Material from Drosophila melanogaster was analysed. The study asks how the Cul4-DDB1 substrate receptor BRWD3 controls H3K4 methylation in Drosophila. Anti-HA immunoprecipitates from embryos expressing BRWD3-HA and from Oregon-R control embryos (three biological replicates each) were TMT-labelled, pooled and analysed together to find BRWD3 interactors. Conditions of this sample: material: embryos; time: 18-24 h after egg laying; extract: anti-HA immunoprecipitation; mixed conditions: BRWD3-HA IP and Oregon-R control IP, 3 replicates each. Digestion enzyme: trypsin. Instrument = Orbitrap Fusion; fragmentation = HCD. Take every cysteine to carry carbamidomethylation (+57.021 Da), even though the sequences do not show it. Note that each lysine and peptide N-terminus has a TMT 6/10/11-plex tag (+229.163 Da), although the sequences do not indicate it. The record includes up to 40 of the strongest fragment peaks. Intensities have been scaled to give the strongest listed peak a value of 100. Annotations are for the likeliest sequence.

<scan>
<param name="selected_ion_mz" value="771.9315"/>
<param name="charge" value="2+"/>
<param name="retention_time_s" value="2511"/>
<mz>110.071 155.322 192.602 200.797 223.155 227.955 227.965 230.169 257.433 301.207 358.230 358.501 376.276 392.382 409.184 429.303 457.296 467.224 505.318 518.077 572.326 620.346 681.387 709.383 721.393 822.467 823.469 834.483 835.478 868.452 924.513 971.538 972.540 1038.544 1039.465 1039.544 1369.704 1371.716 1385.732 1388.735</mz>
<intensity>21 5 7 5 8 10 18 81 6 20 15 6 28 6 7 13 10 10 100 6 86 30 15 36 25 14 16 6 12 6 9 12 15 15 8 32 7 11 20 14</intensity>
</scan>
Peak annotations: y1 +K 376.276 | y2 +E 505.318 | y3 +N[+0.9840] 620.346 | y4 +T 721.393 | y5 +I 834.483 | y6 +H 971.538 | b1 +A 301.207 | b2 +G 358.230 | b3 +V 457.296 | b4 +D 572.326 | b5 +H 709.383 | b6 +I 822.467 | b8 +TN[+0.9840] 1038.544 | a3 429.303 | a5 681.387 | internal GVDH 409.184 | internal DHIT 467.224 | imm(H) 110.071 | tag ion 230.169
Putative IDs:
- AGVDHITN[+0.9840]EK, probability 99%
Molecular formula: C61[13C]8H113N15[15N]2O22
Order not fixed by the main ion series: none